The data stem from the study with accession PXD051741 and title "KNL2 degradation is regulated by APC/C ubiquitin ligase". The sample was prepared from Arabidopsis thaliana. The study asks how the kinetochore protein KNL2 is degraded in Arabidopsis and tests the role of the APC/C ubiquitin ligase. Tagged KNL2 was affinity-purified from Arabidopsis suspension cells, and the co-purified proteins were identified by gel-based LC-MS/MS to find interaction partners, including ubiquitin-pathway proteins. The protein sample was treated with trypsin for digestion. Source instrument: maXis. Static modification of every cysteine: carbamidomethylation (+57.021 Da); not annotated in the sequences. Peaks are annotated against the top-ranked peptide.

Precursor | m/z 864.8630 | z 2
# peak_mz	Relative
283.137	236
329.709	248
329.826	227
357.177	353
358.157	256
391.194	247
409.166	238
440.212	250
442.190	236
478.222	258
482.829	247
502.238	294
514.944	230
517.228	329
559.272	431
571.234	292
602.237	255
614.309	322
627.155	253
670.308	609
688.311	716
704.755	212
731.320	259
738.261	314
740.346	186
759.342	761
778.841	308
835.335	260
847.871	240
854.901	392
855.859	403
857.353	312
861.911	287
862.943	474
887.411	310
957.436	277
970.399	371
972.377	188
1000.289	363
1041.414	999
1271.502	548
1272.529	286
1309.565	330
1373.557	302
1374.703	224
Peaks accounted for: 391.194: y3 +ESR; 478.222: y4 +S; 1041.414: y9; 1271.502: y11 +TE; 357.177: b4; 559.272: b6 +TT; 688.311: b7 +E; 759.342: b8 +A; 440.212: b5-H2O; 670.308: b7-H2O; 855.859: p-H2O++
Likeliest peptide: AGEVTTEAESM[Oxidation]ESESR (confidence 0.90)
Mods: oxidation on M11; Matched intensity: 37%; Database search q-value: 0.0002; Species: Arabidopsis thaliana